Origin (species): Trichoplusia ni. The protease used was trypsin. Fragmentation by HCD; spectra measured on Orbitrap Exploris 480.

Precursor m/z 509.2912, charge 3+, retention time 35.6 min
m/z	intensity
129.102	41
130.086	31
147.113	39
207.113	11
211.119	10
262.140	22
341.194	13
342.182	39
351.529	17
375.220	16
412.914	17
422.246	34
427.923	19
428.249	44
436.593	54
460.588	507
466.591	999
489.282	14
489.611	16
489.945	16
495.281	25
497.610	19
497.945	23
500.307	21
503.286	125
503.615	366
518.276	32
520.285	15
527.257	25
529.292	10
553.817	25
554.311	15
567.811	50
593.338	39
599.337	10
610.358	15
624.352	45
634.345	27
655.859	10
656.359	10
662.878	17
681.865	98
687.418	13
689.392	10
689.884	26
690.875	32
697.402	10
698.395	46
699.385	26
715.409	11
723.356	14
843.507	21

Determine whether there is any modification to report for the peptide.
Yes. The peptide carries the following: acetylation on the N-terminus.

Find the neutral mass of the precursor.
1524.852 Da. Working: subtract the proton mass 1.00728 from the m/z, then multiply by 3.

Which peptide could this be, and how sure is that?
(+42.01)-AARGERGVGRVLDK (99%)

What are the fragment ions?
ion	m/z
y1	147.11
y2	262.14
y3	375.22
y6	687.42
y8	843.51
y9++	500.31
y11++	593.34
b3	341.19
b5	527.26
b6++	342.18
y1-H2O	129.10
y1-NH3	130.09
y12-NH3++	662.88
y13-NH3++	698.40
b7-NH3	723.36
b10-NH3++	518.28
b11-NH3++	567.81
b12-NH3++	624.35
b13-NH3++	681.87
prec-H2O+++	503.29
prec-NH3+++	503.62